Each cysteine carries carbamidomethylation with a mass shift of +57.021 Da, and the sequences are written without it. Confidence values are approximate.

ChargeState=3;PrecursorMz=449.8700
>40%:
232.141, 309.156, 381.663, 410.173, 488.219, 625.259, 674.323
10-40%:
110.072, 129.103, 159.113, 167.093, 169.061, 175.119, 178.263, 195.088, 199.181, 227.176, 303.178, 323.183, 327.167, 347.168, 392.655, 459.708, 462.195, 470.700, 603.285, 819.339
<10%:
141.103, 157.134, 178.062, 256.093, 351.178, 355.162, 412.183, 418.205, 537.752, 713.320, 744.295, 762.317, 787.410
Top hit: EGSVGVGHYDN[Deamidated]GR [99%]
Formula: C55H82N18O22
Monoisotopic mass: 1346.5851 Da
Precursor mass error: +2.3 ppm
Explained intensity: 62%
Bonds covered: 10 of 12
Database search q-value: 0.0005
Measured neutral mass: 1346.588 Da
Order taken from the database: E1-S3
What each peak is: 110.07 = imm. H; 167.09 = internal GH-CO; 169.06 = b2-H2O; 175.12 = y1; 195.09 = internal GH; 232.14 = y2; 256.09 = b3-H2O; 347.17 = y3; 351.18 = internal GVGH; 355.16 = b4-H2O; 381.66 = y6++; 410.17 = y7++; 412.18 = b5-H2O; 459.71 = y8++; 462.20 = y4; 488.22 = y9++; 537.75 = y10++; 625.26 = y5; 762.32 = y6; 819.34 = y7

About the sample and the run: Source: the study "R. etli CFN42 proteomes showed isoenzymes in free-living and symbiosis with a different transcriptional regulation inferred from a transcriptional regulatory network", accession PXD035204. Organism of origin: Rhizobium etli CFN 42. Conditions of this sample: strain: CFN42; material: free-living cells; setting: free-living culture; time: 6 h growth; medium: minimal medium with ammonium chloride and succinate. The peptides come from proteins digested with trypsin. Instrument and fragmentation method: LTQ, HCD.